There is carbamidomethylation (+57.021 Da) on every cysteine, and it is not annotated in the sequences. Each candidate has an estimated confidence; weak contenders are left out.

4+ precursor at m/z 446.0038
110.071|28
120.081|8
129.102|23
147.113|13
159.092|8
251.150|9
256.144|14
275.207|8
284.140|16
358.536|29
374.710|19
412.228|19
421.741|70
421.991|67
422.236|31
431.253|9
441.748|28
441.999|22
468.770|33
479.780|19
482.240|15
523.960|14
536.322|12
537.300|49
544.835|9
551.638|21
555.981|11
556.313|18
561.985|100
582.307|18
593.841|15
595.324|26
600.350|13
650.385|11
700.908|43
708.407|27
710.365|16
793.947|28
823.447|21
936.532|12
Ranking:
* PPWTLLHLLQCFKK, probability 99%
Mods: only the fixed ones; Molecular formula: C86H133N21O18S; Monoisotopic mass: 1779.9858 Da; Intensity explained: 86%; Cleavages seen: 12 of 13; Residues whose order the peaks leave open: C11-F12
Fragment assignments: y13 3+ 561.99; y13 4+ 421.74; y13 4+ iso1 421.99; y8 2+ 537.30; y11 2+ 700.91; y7 2+ 468.77; y8 3+ 358.54; immonium H 110.07; p-NH3 4+ 441.75; y12 2+ 793.95; b6 708.41; b5 595.32; y1-H2O 129.10; p-NH3 4+ iso1 442.00; y6 823.45; b8 2+ 479.78; y6 2+ 412.23; y4 582.31; y5 710.37; internal-PW 284.14; y9 2+ 593.84; b4 482.24; internal-PW-CO 256.14; y1 147.11; b10 2+ 600.35; b9 2+ 536.32; y7 936.53; y10 2+ 650.39; internal-LH 251.15; immonium F 120.08; y2 275.21; immonium W 159.09

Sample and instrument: Sample details: run type: standard. The fragments were produced by HCD. Origin: chemical peptide synthesis.